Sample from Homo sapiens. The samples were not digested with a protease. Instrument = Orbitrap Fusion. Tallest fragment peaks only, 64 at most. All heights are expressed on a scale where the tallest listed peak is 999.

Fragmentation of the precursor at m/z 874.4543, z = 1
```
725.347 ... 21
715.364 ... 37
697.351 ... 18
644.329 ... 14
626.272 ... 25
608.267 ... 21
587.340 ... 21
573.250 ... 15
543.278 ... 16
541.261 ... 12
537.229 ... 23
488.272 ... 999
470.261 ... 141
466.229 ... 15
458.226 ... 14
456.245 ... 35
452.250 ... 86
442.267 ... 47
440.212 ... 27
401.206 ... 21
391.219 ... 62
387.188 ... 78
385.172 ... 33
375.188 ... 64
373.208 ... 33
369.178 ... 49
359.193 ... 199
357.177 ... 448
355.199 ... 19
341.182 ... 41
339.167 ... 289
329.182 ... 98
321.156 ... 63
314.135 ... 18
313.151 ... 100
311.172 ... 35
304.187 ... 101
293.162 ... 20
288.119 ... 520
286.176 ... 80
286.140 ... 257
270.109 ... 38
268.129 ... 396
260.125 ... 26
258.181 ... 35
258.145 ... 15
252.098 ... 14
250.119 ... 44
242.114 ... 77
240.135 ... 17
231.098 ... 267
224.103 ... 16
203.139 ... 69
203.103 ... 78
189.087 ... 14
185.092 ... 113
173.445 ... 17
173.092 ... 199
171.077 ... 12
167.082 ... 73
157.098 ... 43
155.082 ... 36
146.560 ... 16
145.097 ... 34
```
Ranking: {"TEGVPSTAI": 0.99}
Modifications: none
Mass error: +3.0 ppm
Explained intensity: 75%
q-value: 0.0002
Protein match: Cyclin-dependent kinase 2 (CDK2, P24941)
Position in protein: 41-49
Protein's organism: Homo sapiens
Observed mass: 873.447 Da
Order not shown by the fragments: T1-E2, A8-I9
Assignments: int(TA-28) (145.097), int(TA-18) (155.082), int(GV) (157.098), int(PS-18) (167.082), int(ST-18) (171.077), int(TA) (173.092), int(PS) (185.092), int(ST) (189.087), a2 (203.103), y2 (203.139), b2 (231.098), a3 (260.125), int(EGV-18) (268.129), int(EGV) (286.140), y3-18 (286.176), b3 (288.119), y3 (304.187), int(GVPS) (341.182), int(PSTA) (357.177), a4 (359.193), b4-18 (369.178), y4-18 (373.208), b4 (387.188), y4 (391.219), b5-18 (466.229), y5-18 (470.261), y5 (488.272), y6 (587.340), b8-18 (725.347)